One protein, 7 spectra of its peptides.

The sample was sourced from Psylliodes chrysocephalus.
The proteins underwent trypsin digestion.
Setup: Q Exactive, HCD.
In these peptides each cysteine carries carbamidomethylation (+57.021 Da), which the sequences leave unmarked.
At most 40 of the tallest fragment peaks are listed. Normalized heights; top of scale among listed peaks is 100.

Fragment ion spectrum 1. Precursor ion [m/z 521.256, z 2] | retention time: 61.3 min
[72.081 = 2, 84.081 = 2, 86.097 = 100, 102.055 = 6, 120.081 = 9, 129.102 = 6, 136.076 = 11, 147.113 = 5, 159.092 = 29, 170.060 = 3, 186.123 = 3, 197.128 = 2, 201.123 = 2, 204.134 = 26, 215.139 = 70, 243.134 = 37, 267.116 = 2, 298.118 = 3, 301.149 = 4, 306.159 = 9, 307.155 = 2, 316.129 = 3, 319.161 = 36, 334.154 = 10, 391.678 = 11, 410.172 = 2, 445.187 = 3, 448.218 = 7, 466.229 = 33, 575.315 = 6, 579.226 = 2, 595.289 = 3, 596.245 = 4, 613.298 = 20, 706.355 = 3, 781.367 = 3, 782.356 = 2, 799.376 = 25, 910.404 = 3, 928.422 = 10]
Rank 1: IEWFFN[Deamidated]GK
P(correct): 99%
Peak identities:
ion	m/z
immonium L/I	86.097
a(2)	215.139
b(2)	243.134
y(3)	319.161
y(4)	466.229
immonium W	159.092
y(2)	204.134
y(6)	799.376
y(5)	613.298
y(6)-NH3++	391.678
internal WF	334.154
y(7)	928.422
immonium F	120.081
internal WF-CO	306.159
y(4)-H2O	448.218
y(1)-H2O	129.102
immonium E	102.055
y(1)	147.113
y(3)-H2O	301.149
internal EW	316.129
internal EW-H2O	298.118
y(2)-H2O	186.123
y(7)-H2O	910.404
y(5)++	307.155
immonium K-NH3	84.081
internal FFN[Deamidated]	410.172
y(6)-NH3	782.356

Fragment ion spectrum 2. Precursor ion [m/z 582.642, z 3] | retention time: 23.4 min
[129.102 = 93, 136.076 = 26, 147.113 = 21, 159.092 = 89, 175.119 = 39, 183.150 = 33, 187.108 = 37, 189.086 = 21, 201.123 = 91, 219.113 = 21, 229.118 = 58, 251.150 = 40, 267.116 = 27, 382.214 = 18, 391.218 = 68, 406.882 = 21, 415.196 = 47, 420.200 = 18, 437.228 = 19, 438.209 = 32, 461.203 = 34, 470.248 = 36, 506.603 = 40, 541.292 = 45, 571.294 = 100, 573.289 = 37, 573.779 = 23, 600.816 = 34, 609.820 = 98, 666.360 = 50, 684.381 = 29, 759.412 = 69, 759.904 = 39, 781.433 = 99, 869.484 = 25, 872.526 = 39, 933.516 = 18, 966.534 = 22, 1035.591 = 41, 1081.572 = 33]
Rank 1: VEWLHN[Deamidated]GKPLTTGHR
P(correct): 98%
Peak identities:
ion	m/z
y(5)	571.294
y(7)	781.433
y(11)++	609.820
a(2)	201.123
immonium W	159.092
y(13)++	759.412
y(7)++	391.218
b(2)	229.118
y(12)++	666.360
b(3)	415.196
y(10)++	541.292
y(13)+++	506.603
internal LH	251.150
y(1)	175.119
y(4)	470.248
y(11)-H2O++	600.816
y(10)	1081.572
internal HN[Deamidated]GK	438.209
y(6)	684.381
y(9)	966.534
internal WLH	437.228
y(7)-H2O++	382.214

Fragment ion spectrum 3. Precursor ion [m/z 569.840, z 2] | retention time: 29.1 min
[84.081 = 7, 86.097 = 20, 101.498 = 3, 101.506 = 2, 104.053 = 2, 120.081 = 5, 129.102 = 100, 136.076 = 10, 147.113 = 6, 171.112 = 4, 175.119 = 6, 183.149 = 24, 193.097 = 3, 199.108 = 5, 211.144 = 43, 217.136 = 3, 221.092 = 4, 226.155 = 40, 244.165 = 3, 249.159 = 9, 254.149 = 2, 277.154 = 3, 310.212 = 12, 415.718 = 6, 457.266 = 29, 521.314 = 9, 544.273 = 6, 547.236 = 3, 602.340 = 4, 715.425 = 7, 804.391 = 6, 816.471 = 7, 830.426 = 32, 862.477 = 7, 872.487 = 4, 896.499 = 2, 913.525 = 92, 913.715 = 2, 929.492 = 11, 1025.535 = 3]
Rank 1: PKPTIQWLR
P(correct): 99%
Peak identities:
ion	m/z
y(7)	913.525
b(2)	226.155
y(7)++	457.266
immonium L/I	86.097
y(8)++	521.314
immonium K-NH3	84.081
y(6)	816.471
y(5)	715.425
y(1)	175.119
y(4)	602.340
y(7)-NH3	896.499

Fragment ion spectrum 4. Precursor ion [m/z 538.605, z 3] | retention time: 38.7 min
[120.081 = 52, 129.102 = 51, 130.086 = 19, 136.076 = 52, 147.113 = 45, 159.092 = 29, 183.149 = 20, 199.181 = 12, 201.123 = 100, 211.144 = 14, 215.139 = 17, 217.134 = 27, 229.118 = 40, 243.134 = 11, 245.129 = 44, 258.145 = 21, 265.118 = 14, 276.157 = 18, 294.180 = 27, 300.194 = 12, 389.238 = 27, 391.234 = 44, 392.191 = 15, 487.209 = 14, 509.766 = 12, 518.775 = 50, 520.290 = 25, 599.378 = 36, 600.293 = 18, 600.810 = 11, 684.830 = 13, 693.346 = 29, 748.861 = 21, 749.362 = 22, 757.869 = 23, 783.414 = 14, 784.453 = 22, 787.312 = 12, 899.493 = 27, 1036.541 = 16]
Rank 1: VEWYHN[Deamidated]GQPILEK
P(correct): 98%
Peak identities:
ion	m/z
a(2)	201.123
immonium Y	136.076
y(1)-H2O	129.102
y(9)++	518.775
y(1)	147.113
b(2)	229.118
y(5)	599.378
y(11)++	693.346
immonium W	159.092
y(8)	899.493
y(3)	389.238
y(12)++	757.869
y(12)-NH3++	749.362
y(7)	784.453
y(2)-H2O	258.145
y(12)-H2O++	748.861
internal PI-CO	183.149
y(1)-NH3	130.086
y(2)	276.157
internal LE-CO	215.139
y(9)	1036.541
internal PI	211.144
internal WYH	487.209
y(11)-NH3++	684.830
y(9)-H2O++	509.766
y(5)++	300.194
internal LE	243.134

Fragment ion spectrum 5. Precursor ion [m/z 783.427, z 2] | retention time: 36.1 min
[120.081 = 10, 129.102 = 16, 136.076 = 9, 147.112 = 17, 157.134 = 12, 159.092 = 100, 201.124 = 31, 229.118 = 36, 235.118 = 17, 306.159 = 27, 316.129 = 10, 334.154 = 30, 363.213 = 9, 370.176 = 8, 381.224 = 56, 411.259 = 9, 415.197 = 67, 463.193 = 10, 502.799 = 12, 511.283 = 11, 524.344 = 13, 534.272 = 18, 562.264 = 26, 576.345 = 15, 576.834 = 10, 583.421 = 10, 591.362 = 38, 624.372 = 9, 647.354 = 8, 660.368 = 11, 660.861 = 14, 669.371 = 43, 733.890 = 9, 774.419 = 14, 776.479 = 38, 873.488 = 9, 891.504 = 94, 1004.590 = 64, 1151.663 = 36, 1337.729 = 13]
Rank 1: VEWFLN[Deamidated]GKPLPHK
P(correct): 99%
Peak identities:
ion	m/z
immonium W	159.092
y(8)	891.504
b(3)	415.197
y(9)	1004.590
y(3)	381.224
y(11)++	669.371
y(7)	776.479
y(5)	591.362
y(10)	1151.663
b(2)	229.118
a(2)	201.124
internal WF	334.154
internal WF-CO	306.159
b(4)	562.264
a(4)	534.272
y(1)	147.112
internal PH	235.118
y(1)-H2O	129.102
y(11)-NH3++	660.861
precursor-H2O++	774.419
y(11)	1337.729
y(9)++	502.799
internal EW	316.129
immonium F	120.081
y(3)-H2O	363.213
y(12)++	733.890

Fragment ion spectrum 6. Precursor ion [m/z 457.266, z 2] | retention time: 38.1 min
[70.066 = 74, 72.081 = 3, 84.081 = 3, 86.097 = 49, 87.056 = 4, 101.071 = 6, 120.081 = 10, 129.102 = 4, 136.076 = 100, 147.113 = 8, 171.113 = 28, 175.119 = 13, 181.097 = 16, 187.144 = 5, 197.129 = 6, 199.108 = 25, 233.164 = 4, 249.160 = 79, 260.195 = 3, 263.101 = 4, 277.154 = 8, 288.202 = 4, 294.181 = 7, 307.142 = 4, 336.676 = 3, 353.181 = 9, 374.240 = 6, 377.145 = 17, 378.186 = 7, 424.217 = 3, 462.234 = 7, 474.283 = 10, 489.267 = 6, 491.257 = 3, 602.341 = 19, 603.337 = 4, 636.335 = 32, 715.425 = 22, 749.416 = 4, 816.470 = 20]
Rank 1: PTIQWLR
P(correct): 99%
Peak identities:
ion	m/z
immonium P	70.066
immonium L/I	86.097
a(2)	171.113
b(2)	199.108
y(5)	715.425
y(6)	816.470
y(4)	602.341
b(2)-H2O	181.097
y(1)	175.119
y(3)	474.283
b(3)-H2O	294.181
immonium Q	101.071
y(2)	288.202

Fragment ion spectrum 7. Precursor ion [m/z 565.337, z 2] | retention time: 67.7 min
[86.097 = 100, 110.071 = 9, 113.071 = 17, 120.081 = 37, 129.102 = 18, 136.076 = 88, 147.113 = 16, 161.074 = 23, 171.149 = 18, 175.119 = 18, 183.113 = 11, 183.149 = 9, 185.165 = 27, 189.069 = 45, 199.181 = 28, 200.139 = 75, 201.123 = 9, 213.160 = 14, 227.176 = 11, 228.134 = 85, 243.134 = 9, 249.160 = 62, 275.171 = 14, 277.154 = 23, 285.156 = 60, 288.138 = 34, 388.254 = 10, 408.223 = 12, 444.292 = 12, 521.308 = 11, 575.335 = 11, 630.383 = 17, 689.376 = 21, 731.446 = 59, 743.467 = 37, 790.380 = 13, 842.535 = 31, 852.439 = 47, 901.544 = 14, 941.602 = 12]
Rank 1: GMVVLEILGAK
P(correct): 99%
Peak identities:
ion	m/z
immonium L/I	86.097
y(2)-H2O	200.139
b(2)	189.069
y(7)	743.467
b(3)	288.138
y(8)	842.535
a(2)	161.074
y(1)-H2O	129.102
y(6)	630.383
y(1)	147.113
y(3)	275.171
y(9)	941.602
y(4)	388.254
y(2)-NH3	201.123

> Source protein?
Titin (PSYICH_LOCUS13344, A0A9P0D1M7).